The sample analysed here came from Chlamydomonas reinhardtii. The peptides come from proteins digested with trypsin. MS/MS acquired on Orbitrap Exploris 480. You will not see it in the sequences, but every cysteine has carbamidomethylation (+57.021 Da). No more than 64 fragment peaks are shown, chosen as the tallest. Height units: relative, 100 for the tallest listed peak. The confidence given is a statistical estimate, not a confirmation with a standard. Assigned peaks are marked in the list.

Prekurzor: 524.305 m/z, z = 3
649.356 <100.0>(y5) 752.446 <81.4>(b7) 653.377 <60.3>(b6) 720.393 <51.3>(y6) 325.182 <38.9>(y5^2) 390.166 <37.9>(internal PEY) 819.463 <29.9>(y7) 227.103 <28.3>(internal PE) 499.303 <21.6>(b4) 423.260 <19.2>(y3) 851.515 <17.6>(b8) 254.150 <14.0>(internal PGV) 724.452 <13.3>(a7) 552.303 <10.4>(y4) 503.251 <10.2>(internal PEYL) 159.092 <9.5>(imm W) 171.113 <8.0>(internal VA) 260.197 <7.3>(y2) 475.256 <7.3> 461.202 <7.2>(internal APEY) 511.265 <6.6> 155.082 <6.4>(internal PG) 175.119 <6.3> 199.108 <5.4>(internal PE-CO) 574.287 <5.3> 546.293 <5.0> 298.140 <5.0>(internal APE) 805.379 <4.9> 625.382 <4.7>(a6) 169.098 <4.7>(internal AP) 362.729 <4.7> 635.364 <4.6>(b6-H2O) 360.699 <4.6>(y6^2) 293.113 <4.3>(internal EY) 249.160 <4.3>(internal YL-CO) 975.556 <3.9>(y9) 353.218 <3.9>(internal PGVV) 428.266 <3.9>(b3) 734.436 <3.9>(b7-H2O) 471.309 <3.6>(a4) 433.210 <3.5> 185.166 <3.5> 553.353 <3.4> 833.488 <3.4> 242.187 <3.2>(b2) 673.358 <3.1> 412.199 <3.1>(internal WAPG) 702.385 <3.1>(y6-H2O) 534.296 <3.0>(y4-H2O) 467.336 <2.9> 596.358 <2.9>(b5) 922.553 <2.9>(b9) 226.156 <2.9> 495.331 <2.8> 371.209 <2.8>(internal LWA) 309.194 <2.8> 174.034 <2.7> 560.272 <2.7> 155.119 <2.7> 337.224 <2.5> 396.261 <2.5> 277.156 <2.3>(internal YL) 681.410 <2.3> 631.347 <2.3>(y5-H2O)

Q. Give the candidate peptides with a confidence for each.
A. KLWAPGVVAPEYLK (99%)